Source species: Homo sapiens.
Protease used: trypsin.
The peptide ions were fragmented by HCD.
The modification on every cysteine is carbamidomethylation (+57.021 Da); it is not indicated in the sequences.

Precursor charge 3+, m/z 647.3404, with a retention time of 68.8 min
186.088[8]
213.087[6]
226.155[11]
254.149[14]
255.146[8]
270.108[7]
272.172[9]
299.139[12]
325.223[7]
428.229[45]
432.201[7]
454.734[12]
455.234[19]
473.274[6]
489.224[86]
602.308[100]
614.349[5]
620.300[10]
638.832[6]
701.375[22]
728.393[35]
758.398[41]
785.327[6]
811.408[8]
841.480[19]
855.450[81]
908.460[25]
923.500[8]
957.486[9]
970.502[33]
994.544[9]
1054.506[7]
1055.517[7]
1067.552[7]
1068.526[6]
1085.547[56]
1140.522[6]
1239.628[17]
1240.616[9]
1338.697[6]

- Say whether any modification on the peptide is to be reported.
  Yes, list deamidation on Q9.

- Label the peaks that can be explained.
  602.308: y5, 489.224: y4, 855.450: y8, 1085.547: b10, 428.229: y8++, 758.398: y7, 728.393: b7, 970.502: prec++, 701.375: y6, 841.480: b8, 1239.628: b12, 254.149: internal PGV, 226.155: b2, 272.172: y2, 255.146: y2-NH3, 432.201: y3, 270.108: internal DPG, 325.223: b3, 1338.697: b13, 213.087: internal DP, 1068.526: b10-NH3, 614.349: b6

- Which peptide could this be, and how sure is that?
  KPVSTTNLQ[Deamidated]DPGVLGCPR
Conf.: 98%

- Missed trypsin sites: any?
  None present.